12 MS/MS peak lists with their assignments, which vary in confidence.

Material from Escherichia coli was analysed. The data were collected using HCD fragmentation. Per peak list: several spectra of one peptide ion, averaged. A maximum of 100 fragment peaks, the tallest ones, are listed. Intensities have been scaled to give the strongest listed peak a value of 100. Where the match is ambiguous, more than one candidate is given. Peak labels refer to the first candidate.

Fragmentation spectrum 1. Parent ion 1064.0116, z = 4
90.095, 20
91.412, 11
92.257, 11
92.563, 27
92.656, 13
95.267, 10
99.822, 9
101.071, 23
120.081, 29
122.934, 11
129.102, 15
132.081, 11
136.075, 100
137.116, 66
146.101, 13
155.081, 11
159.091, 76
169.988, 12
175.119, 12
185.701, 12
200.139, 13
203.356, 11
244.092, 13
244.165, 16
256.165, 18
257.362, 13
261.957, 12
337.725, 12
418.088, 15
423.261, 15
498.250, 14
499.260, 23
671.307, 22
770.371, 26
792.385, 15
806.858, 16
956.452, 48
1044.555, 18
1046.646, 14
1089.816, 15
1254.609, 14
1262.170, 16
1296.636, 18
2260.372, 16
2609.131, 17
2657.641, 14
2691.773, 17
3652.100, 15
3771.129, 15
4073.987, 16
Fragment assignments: 136.075: Y immonium, 159.091: W immonium, 956.452: b9, 120.081: F immonium, 770.371: b8, 101.071: Q immonium, 499.260: b5, 671.307: b7, 1296.636: y22^2, 244.165: y2, 129.102: y1-H2O, 498.250: int(PTAVE), 1254.609: b12
Sequence: RLGGN(+0.98)GDVWLNAN(+0.98)EYPTAVEFQLTQQTLN(+0.98)RYPECQPK [low, 50%]; alternatively RLGGN(+0.98)GDVWLN(+0.98)ANEYPTAVEFQLTQQTLN(+0.98)RYPECQPK [very low, 5%]

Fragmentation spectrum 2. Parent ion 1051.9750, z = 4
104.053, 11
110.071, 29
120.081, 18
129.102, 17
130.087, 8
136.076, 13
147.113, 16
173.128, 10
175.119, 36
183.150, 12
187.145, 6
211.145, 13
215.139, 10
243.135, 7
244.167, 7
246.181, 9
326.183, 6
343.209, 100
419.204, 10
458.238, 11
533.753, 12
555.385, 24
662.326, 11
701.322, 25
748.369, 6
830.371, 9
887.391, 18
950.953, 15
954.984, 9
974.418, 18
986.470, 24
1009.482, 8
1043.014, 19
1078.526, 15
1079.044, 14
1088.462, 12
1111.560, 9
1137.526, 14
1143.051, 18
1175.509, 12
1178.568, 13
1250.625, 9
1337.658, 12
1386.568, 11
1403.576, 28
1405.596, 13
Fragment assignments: 343.209: y3, 175.119: y1, 110.071: H immonium, 1403.576: y15, 701.322: y7, 986.470: b19^2, 1043.014: b20^2, 887.391: y9, 120.081: F immonium, 974.418: y10, 1143.051: b22^2, 950.953: b18^2, 1078.526: b21^2, 1079.044: b21^2 isotope, 1137.526: b11, 1178.568: b23^2, 1088.462: y11, 533.753: b10^2, 1337.658: b13, 1175.509: y12, 662.326: b6, 104.053: M immonium, 1386.568: y15-NH3, 458.238: y4, 419.204: b3, 830.371: y8, 1250.625: b12, 1009.482: b9, 326.183: y3-NH3
Sequence: RFDTAAM(+15.99)SIGALSPEAHEALAEAMN(+0.98)SIGGNSNSGEGGEDPAR [high, 90%]; alternatively RFDTAAM(+15.99)SIGALSPEAHEALAEAMNSIGGN(+0.98)SNSGEGGEDPAR [very low, 5%]
Chemical formula: C171H270N52O68S2; Monoisotopic mass: 4203.8709 Da; Cleavages seen: 23 of 41; From protein: Glutamate synthase [NADPH] large chain (gltB, P09831)

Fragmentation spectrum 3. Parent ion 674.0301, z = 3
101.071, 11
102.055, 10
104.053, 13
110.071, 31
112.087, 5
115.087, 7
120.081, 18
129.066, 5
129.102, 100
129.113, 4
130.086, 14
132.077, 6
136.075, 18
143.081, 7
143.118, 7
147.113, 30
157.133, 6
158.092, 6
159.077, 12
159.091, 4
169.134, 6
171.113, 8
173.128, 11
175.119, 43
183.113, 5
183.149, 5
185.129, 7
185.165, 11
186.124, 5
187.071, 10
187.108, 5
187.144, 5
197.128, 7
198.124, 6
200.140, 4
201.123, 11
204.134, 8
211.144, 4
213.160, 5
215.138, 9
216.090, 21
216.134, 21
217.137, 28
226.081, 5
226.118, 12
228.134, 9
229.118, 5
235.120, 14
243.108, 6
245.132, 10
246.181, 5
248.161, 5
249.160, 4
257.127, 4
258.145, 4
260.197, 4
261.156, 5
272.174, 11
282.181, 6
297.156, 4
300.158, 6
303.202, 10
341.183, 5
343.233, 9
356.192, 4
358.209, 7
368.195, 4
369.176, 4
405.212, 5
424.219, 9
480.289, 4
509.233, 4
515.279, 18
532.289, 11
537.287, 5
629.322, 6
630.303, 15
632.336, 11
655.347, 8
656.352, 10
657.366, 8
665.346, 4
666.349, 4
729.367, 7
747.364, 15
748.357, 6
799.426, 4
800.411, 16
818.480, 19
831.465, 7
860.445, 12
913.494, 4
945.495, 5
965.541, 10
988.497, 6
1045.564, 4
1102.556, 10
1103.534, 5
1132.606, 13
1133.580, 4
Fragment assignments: 129.102: y1-H2O, 110.071: H immonium, 147.113: y1, 515.279: b4, 136.075: b2^2, 800.411: b7, 630.303: b5, 130.086: y1-NH3, 104.053: M immonium, 101.071: Q immonium, 343.233: y3, 729.367: b6, 112.087: R-NH3 immonium, 246.181: y2, 913.494: b8, 129.113: a1, 258.145: b4^2, 480.289: y4, 356.192: b6-H2O^2
Sequence: RNMIN(+0.98)VALNNGTLQHPVK [high, 95%]
Chemical formula: C86H146N28O26S; Monoisotopic mass: 2019.0684 Da; Cleavages seen: 10 of 17; From protein: Small ribosomal subunit protein uS5 (rpsE, P0A7W1)

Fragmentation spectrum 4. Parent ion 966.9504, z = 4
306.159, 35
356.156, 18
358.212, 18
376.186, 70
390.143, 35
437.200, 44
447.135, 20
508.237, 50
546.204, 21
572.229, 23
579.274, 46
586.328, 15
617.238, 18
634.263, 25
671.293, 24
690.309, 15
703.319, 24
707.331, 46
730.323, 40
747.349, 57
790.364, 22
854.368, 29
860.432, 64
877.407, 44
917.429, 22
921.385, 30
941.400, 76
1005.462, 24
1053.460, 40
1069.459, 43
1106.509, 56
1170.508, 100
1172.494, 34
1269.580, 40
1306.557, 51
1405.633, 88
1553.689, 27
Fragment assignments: 1170.508: y10, 1405.633: b13, 941.400: y8, 376.186: int(FID), 860.432: b8, 747.349: b7, 1106.509: y10-CH4SO, 1306.557: b12, 508.237: y4, 579.274: y5, 707.331: y6, 437.200: y3, 877.407: y8-CH4SO, 1069.459: y9, 1269.580: y11, 730.323: b7-NH3, 306.159: y2, 390.143: b4, 854.368: y7, 634.263: b6, 1005.462: y9-CH4SO, 790.364: y7-CH4SO, 447.135: int(DSED), 617.238: b6-NH3, 358.212: int(PFL), 690.309: y6-NH3, 586.328: int(PFLLD)
Sequence: SGMNPFLLDSEDVFIDLLTDSGTGAVTQSM(+15.99)QAAMMR [high, 90%]
Chemical formula: C163H262N42O58S4; Monoisotopic mass: 3863.7726 Da; Cleavages seen: 16 of 35; From protein: Tryptophanase (tnaA, P0A853)

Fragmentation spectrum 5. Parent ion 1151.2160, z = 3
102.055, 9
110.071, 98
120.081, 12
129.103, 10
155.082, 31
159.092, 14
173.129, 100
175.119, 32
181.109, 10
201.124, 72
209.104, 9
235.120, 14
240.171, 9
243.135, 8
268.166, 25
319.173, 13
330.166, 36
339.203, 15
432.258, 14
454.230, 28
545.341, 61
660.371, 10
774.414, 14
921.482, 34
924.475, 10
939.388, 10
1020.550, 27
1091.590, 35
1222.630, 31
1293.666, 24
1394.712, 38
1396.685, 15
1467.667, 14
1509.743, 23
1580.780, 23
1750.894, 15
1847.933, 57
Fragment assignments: 173.129: a2, 110.071: H immonium, 201.124: b2, 545.341: y5, 1847.933: y18, 1394.712: y13, 330.166: b3, 1091.590: y10, 921.482: y8, 175.119: y1, 155.082: int(PG), 1222.630: y11, 454.230: int(PGLAD), 1020.550: y9, 268.166: int(PGL), 1293.666: y12, 1580.780: y15, 1509.743: y14, 1750.894: y17, 339.203: int(PGLA), 774.414: y7, 1467.667: b14, 235.120: int(HP), 159.092: W immonium, 432.258: y4, 319.173: y3, 120.081: F immonium, 924.475: y18^2, 939.388: b9, 660.371: y6, 181.109: int(AH-CO), 209.104: int(AH), 102.055: E immonium, 243.135: int(LE)
Sequence: SLEANN(+0.98)GHDGTWIAHPGLADTAMAVFNDILGSR [high, 85%]; alternatively SLEAN(+0.98)NGHDGTWIAHPGLADTAMAVFNDILGSR [very low, 15%]
Chemical formula: C149H227N43O50S; Monoisotopic mass: 3450.6263 Da; Cleavages seen: 20 of 32; From protein: Malate synthase A (aceB, P08997)

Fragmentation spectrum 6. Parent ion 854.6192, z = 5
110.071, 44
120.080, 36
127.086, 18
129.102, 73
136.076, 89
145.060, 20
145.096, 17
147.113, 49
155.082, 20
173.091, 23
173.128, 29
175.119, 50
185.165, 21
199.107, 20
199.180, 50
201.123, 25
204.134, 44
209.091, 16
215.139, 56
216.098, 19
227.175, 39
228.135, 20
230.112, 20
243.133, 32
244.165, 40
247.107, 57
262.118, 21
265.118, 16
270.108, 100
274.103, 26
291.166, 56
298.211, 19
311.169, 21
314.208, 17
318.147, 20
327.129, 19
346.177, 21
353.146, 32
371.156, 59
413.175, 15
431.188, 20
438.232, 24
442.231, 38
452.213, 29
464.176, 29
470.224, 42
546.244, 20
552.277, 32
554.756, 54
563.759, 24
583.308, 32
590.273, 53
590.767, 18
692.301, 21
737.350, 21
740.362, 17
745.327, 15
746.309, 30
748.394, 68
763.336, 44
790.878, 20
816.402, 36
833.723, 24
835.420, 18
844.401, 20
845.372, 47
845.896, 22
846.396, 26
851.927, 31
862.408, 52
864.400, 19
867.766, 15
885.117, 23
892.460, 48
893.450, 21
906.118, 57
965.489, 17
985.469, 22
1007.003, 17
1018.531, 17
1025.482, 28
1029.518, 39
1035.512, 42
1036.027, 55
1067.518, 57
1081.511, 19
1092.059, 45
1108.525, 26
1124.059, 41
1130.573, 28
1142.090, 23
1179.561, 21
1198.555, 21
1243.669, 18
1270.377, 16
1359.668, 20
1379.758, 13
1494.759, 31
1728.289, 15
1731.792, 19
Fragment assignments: 270.108: int(PGD), 136.076: Y immonium, 129.102: y1-H2O, 748.394: y7, 371.156: int(PGDT), 291.166: y3, 862.408: b9, 147.113: y1, 892.460: y9, 845.372: b9-NH3, 110.071: H immonium, 763.336: b8, 204.134: y2, 470.224: int(PGDTV), 1029.518: y10, 816.402: y16^2, 120.080: F immonium, 583.308: int(PGDTVL), 552.277: y5, 851.927: y17^2, 1494.759: y15, 746.309: b8-NH3, 1130.573: y11, 1025.482: b10, 1108.525: b11-H2O, 274.103: int(GDT), 438.232: y4, 893.450: y9 isotope, 311.169: int(PVN), 692.301: b7, 1179.561: b12-H2O, 431.188: b5, 318.147: int(LGM(+15.99)), 145.060: b2, 844.401: b9-H2O, 298.211: int(ALL), 1243.669: y12, 835.420: y8, 314.208: int(TVL), 413.175: b5-H2O, 745.327: b8-H2O
Sequence: SGSQANFAVYTALLEPGDTVLGM(+15.99)N(+0.98)LAHGGHLTHGSPVNFSGK [high, 90%]
Chemical formula: C187H286N52O61S; Monoisotopic mass: 4268.0597 Da; Cleavages seen: 20 of 41; From protein: Serine hydroxymethyltransferase (glyA, P0A825)

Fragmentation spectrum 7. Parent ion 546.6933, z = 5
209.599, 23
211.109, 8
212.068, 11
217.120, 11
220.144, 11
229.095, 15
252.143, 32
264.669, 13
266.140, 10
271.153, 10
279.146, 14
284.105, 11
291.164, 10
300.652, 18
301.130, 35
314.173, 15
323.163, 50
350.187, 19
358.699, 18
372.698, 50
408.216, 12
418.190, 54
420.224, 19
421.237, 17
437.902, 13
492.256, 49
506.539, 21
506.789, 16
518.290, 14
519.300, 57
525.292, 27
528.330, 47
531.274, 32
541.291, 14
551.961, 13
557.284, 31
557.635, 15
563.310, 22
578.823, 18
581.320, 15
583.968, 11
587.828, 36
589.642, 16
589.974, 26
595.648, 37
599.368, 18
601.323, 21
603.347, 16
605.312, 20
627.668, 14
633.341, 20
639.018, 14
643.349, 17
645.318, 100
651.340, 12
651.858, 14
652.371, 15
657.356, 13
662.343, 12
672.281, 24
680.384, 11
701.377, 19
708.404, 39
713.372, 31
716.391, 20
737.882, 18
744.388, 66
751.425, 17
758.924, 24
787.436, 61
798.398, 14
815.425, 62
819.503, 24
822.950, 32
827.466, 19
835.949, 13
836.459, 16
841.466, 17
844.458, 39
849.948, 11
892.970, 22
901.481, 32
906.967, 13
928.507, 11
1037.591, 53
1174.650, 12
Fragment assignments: 645.318: b5, 744.388: b6, 815.425: b7, 787.436: y15^2, 519.300: y10^2, 418.190: b3, 1037.591: y10, 372.698: b6^2, 323.163: b5^2, 844.458: y16^2, 708.404: y13^2, 587.828: y11^2, 901.481: y17^2, 531.274: b4, 713.372: y7, 557.284: y5, 525.292: y15^3, 758.924: y14^2, 209.599: b3^2, 563.310: y16^3, 892.970: y17-NH3^2, 601.323: y17^3, 716.391: a6, 420.224: y4, 578.823: y11-H2O^2, 643.349: y12-NH3^2, 421.237: y8^2, 841.466: y8, 751.425: b7-CH4SO, 836.459: y16-NH3^2 isotope, 581.320: b5-CH4SO, 652.371: y12^2 isotope, 229.095: int(NN), 639.018: y18^3, 651.858: y12^2, 279.146: y5^2, 798.398: b7-NH3, 835.949: y16-NH3^2, 1174.650: y11, 408.216: b7^2, 928.507: b8, 680.384: b6-CH4SO, 266.140: b4^2, 271.153: b2
Sequence: RNM(+15.99)INVALNNGTLQHPVKGVHTGSR [very high, 99%]
Chemical formula: C114H193N41O35S; Monoisotopic mass: 2728.4303 Da; Cleavages seen: 18 of 24; From protein: Small ribosomal subunit protein uS5 (rpsE, P0A7W1)

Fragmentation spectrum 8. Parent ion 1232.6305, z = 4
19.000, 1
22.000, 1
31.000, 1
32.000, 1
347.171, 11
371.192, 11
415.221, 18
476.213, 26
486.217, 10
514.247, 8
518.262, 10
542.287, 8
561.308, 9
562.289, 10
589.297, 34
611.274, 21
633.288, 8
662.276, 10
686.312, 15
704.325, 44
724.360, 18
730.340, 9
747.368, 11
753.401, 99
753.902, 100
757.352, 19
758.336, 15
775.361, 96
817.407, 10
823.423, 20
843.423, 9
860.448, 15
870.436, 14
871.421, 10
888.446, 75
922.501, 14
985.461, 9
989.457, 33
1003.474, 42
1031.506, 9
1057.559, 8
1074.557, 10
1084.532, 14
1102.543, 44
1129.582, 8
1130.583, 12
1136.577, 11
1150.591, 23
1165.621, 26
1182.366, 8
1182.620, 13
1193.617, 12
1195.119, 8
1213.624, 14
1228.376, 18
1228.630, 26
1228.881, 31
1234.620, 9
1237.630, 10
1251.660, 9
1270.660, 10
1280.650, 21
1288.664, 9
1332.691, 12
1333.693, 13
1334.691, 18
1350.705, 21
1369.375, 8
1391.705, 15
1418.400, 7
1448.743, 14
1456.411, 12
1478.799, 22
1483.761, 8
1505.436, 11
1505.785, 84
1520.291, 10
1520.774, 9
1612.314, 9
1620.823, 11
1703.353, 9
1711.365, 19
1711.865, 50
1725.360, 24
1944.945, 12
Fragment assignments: 753.902: y14^2 isotope, 753.401: y14^2, 1505.785: y14, 1711.865: b31^2, 1228.881: p-NH3^4 2nd isotope, 1228.630: p-NH3^4 isotope, 1165.621: y11, 1725.360: y32^2, 1150.591: y32^3, 1478.799: b13, 611.274: y5, 1280.650: y12, 1350.705: b12, 724.360: y6, 415.221: b4, 1228.376: p-NH3^4, 1334.691: y24^2, 1391.705: y13-NH3, 1448.743: y26^2, 922.501: y8, 1333.693: b12-NH3, 1944.945: b36-H2O^2, 1332.691: b24^2, 1130.583: b21^2, 1136.577: b10, 371.192: int(AALD), 1620.823: y15, 562.289: b5, 1270.660: y23^2, 1237.630: b11, 1612.314: y30^2, 1703.353: b31-NH3^2
Sequence: SDVLFNFNKATLKPEGQAALDQLYSQLSN(+0.98)LDPKDGSVVVLGYTDR [high, 85%]
Chemical formula: C219H344N56O73; Monoisotopic mass: 4926.4927 Da; Cleavages seen: 18 of 44; From protein: Outer membrane protein A (ompA, P0A910)

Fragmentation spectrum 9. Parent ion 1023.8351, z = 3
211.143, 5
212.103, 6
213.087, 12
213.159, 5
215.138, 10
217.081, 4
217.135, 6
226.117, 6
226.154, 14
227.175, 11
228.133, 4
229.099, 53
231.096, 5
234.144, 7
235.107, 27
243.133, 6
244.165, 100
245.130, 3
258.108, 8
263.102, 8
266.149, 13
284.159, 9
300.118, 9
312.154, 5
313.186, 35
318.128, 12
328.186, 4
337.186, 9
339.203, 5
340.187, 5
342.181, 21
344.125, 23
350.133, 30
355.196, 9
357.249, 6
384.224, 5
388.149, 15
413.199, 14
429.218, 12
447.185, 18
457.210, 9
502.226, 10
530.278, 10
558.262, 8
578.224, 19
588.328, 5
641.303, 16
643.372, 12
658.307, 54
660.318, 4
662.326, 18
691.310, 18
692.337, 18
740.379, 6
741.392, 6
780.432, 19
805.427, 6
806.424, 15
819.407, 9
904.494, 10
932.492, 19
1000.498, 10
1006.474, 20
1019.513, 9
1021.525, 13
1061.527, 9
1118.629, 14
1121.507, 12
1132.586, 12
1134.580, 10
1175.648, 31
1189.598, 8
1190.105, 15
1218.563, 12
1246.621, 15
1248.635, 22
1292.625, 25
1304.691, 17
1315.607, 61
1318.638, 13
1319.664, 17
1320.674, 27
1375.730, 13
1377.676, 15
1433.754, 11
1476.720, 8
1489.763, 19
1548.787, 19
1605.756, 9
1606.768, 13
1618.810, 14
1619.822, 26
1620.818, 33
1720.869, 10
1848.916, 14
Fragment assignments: 244.165: y2, 313.186: y6-H2O^2, 1175.648: y11, 350.133: b3, 235.107: b2, 344.125: int(DPM), 342.181: int(PMI), 578.224: b5, 780.432: y7, 447.185: b4, 691.310: b6, 1304.691: y12, 1118.629: y10, 226.154: y2-H2O, 1375.730: y13, 643.372: y6, 429.218: int(PMIS), 1121.507: b10, 318.128: int(SET), 1720.869: y16, 300.118: int(SET-H2O), 457.210: int(DPMI), 558.262: int(PMISE), 258.108: int(AEG), 357.249: y3, 588.328: y11^2, 339.203: int(PQL), 328.186: int(VEV)
Sequence: SFDPMISETLVEVMN(+0.98)AEGPQLHTNAIPK [very high, 99%]
Chemical formula: C134H213N33O45S2; Monoisotopic mass: 3068.4835 Da; Cleavages seen: 15 of 27; From protein: Glutathione reductase (gor, P06715)

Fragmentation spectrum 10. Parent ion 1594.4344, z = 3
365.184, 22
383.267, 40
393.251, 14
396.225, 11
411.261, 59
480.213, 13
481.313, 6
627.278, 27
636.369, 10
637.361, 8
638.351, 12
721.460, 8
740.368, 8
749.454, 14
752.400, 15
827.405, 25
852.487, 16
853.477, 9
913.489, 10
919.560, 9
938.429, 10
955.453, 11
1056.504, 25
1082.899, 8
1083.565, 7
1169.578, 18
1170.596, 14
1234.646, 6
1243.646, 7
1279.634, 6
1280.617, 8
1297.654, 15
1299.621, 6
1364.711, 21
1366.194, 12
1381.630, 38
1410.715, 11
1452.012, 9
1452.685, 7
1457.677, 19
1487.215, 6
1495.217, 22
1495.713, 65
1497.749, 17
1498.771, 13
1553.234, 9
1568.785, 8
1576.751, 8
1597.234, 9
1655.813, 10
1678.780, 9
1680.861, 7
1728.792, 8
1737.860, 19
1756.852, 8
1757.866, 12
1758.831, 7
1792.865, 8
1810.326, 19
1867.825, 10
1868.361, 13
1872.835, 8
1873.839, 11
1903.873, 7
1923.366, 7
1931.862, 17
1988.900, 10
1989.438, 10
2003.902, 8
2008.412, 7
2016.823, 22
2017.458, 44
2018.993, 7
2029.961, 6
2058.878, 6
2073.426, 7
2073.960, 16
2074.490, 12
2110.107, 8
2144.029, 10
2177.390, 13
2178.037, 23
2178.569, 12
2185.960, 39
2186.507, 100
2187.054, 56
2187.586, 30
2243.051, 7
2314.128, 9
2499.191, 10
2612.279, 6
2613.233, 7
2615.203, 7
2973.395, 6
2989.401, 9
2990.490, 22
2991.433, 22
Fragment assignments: 1495.713: y28^2, 411.261: b4, 383.267: a4, 2185.960: y41^2, 627.278: y5, 827.405: y7, 1056.504: y9, 2990.490: y28, 365.184: y3, 1810.326: y33^2, 1169.578: y10, 1931.862: y36^2, 1497.749: y13, 2073.960: y39^2 isotope, 1297.654: y11, 749.454: b7, 1170.596: y10 isotope, 393.251: b4-H2O, 1498.771: y13 isotope, 480.213: y4, 2074.490: y39^2 2nd isotope, 1757.866: y16 isotope, 1410.715: y12, 396.225: int(PQLG), 955.453: y8, 1655.813: y15, 2144.029: y20, 1867.825: y34^2, 636.369: b6, 2499.191: y24, 938.429: y8-NH3, 919.560: b9, 2314.128: y22, 1553.234: y29^2, 1280.617: y11-NH3, 740.368: y6, 1756.852: y16, 637.361: b6 isotope, 1568.785: y14, 721.460: a7, 1728.792: y32^2, 1923.366: y36-NH3^2, 2008.412: y38-NH3^2, 2073.426: y39^2, 1487.215: y28-NH3^2, 2029.961: y19, 1279.634: y11-H2O, 2973.395: y28-NH3
Sequence: SPLLPQLGLGADYTYSN(+0.98)GYRDANGINSN(+0.98)ATSASLQLTQSIFDMSK [low, 60%]; alternatively SPLLPQLGLGADYTYSN(+0.98)GYRDAN(+0.98)GINSNATSASLQLTQSIFDMSK [very low, 20%]; alternatively SPLLPQLGLGADYTYSN(+0.98)GYRDANGIN(+0.98)SNATSASLQLTQSIFDMSK [very low, 15%]; alternatively SPLLPQLGLGADYTYSNGYRDAN(+0.98)GINSN(+0.98)ATSASLQLTQSIFDMSK [very low, 5%]
From protein: Outer membrane protein TolC (tolC, P02930)

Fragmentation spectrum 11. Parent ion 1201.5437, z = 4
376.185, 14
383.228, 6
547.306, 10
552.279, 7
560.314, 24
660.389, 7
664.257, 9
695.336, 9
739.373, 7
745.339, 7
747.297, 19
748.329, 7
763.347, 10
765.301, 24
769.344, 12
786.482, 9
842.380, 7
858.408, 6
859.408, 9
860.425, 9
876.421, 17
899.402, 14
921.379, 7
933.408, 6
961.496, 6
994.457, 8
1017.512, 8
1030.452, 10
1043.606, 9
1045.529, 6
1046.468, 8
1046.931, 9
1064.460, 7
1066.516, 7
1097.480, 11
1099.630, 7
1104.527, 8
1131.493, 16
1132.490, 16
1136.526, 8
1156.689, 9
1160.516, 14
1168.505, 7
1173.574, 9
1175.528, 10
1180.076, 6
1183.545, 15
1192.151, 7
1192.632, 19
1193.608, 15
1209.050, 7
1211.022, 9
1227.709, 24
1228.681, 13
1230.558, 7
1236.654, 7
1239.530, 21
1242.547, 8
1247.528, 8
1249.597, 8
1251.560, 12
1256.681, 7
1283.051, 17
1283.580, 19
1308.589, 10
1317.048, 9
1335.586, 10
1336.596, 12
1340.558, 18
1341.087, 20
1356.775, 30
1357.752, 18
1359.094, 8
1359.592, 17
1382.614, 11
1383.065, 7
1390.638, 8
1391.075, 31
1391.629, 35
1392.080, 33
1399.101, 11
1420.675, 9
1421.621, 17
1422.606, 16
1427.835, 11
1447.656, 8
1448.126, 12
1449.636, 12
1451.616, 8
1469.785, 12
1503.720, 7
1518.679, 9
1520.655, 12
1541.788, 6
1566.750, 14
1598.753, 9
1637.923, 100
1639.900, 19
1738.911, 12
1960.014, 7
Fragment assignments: 1391.075: y27^2, 1239.530: y24^2, 1340.558: y26^2, 1283.051: y25^2, 1421.621: b13, 876.421: b8, 1359.592: y12, 1422.606: b13 isotope, 1160.516: y22^2, 376.185: int(FID), 769.344: y7, 1097.480: y10, 1382.614: y27-NH3^2, 763.347: b7, 1046.931: y19^2, 859.408: b8-NH3, 860.425: b8-NH3 isotope, 1211.022: y23^2, 1447.656: y28^2, 1242.547: y35^3, 1359.094: y27-CH4SO^2, 1230.558: y24-H2O^2, 745.339: b7-H2O, 858.408: b8-H2O
Sequence: SGM(+15.99)NPFLLDSEDVFIDLLTDSGTGAVTQSM(+15.99)QAAMMRGDEAYSGSR [low, 50%]; alternatively SGM(+15.99)NPFLLDSEDVFIDLLTDSGTGAVTQSMQAAM(+15.99)MRGDEAYSGSR [very low, 20%]; alternatively SGM(+15.99)NPFLLDSEDVFIDLLTDSGTGAVTQSMQAAMM(+15.99)RGDEAYSGSR [very low, 20%]
From protein: Tryptophanase (tnaA, P0A853)

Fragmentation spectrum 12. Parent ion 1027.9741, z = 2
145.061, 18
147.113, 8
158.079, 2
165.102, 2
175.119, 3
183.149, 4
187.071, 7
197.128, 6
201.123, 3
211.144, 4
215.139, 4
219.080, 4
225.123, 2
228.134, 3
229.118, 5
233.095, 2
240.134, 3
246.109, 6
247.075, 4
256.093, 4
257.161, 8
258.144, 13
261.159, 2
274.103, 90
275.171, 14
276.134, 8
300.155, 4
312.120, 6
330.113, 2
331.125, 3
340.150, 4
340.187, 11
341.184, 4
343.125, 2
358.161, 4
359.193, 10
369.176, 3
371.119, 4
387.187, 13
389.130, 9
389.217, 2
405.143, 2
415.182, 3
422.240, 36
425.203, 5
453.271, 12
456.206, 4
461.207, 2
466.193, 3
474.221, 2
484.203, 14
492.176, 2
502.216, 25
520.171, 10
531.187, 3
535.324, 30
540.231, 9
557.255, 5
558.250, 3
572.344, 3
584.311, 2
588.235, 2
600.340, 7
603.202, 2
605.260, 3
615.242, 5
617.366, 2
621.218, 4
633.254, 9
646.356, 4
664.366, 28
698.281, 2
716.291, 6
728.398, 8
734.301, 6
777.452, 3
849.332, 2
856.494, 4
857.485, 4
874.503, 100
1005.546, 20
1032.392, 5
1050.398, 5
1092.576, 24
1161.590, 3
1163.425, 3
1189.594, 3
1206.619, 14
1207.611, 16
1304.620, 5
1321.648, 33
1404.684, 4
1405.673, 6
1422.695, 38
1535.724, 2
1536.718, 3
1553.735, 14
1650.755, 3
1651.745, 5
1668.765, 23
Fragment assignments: 874.503: y7, 274.103: b3, 1422.695: y12, 422.240: y3, 1321.648: y11, 535.324: y4, 664.366: y5, 502.216: b5, 1092.576: y9, 1668.765: y14, 1005.546: y8, 145.061: b2, 1207.611: y10 isotope, 1553.735: y13, 484.203: b5-H2O, 275.171: y2, 1206.619: y10, 387.187: b4, 258.144: y2-NH3, 453.271: int(PIEL), 340.187: int(PIE), 359.193: a4, 633.254: b6, 147.113: y1, 257.161: y2-H2O, 276.134: int(FQ), 728.398: int(PIELFQ), 187.071: int(GE), 600.340: int(PIELF), 734.301: b7, 1405.673: y12-NH3, 246.109: a3, 716.291: b7-H2O, 229.118: int(ID), 1651.745: y14-NH3, 615.242: b6-H2O, 1304.620: y11-NH3, 1050.398: b10, 1032.392: b10-H2O, 300.155: int(GEI), 247.075: int(DM), 358.161: int(EID), 183.149: int(PI-CO), 211.144: int(PI), 340.150: int(EID-H2O), 856.494: y7-H2O, 1404.684: y12-H2O, 219.080: int(SM), 256.093: b3-H2O, 646.356: y5-H2O, 415.182: int(GEID), 1163.425: b11-H2O, 1189.594: y10-NH3, 777.452: y6, 1650.755: y14-H2O, 1536.718: y13-NH3, 369.176: b4-H2O, 331.125: int(TN(+0.98)N), 605.260: a6, 201.123: int(ID-CO), 849.332: b8, 233.095: int(MT), 1535.724: y13-H2O, 474.221: a5, 461.207: int(IDMT), 261.159: int(LF), 389.217: int(LFQ)
Sequence: SGEIDMTN(+0.98)NSMPIELFQK [high, 85%]; alternatively SGEIDMTNN(+0.98)SMPIELFQK [very low, 15%]
Chemical formula: C87H139N21O32S2; Monoisotopic mass: 2053.9336 Da; Cleavages seen: 16 of 17; From protein: Periplasmic oligopeptide-binding protein OppA (oppA, P23843)